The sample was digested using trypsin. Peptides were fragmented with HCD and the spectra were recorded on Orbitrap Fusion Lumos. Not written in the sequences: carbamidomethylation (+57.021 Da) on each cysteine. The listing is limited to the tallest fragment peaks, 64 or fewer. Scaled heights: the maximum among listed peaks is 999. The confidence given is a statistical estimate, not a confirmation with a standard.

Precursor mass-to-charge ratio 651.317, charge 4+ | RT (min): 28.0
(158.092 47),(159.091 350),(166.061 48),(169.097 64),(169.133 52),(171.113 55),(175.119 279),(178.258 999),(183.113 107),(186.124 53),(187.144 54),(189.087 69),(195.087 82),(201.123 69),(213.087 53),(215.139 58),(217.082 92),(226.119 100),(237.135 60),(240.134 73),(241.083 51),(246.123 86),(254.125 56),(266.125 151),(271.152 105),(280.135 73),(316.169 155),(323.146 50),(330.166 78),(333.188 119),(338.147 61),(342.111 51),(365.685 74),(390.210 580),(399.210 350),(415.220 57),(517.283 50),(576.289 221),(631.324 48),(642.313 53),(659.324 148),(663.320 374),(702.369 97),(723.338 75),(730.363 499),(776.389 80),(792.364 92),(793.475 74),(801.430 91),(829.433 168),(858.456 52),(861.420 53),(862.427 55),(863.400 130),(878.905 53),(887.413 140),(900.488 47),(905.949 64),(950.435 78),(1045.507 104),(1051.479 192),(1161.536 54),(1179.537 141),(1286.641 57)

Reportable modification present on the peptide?
No modifications to list.

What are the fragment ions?
390.210 [y4], 730.363 [b6], 663.320 [y6], 159.091 [immonium W], 399.210 [b3], 175.119 [y1], 576.289 [y5], 1051.479 [y10], 829.433 [b7], 266.125 [HQ internal], 659.324 [b5], 1179.537 [y11], 887.413 [y17++], 863.400 [y8], 333.188 [y3], 271.152 [b2], 1045.507 [b9], 226.119 [QP internal], 702.369 [a6], 217.082 [SE internal], 792.364 [y7], 195.087 [GH internal], 776.389 [b14++], 330.166 [b5++], 950.435 [y9], 365.685 [b6++], 280.135 [y5-NH3++], 189.087 [TS internal], 905.949 [b17++], 415.220 [b7++], 1286.641 [b12], 254.125 [b2-NH3], 171.113 [AV internal], 1161.536 [y11-H2O], 878.905 [y17-NH3++], 861.420 [b16-H2O++], 323.146 [GHQ internal], 158.092 [y1-NH3]

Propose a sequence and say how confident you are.
1. NRQPYAVSELAGHQTSAESWGTGR [99%]

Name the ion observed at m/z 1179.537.
m/z 1179.537 is assigned as y11, that is, the last 11 residues (QTSAESWGTGR), charge 1+.

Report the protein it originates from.
Large ribosomal subunit protein uL4 (RPL4, P36578), residues 48 to 71.

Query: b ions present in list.
b2, b3, b5, b6, b7, b9, b12, b14 and b17.

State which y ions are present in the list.
y1, y3, y4, y5, y6, y7, y8, y9, y10, y11 and y17.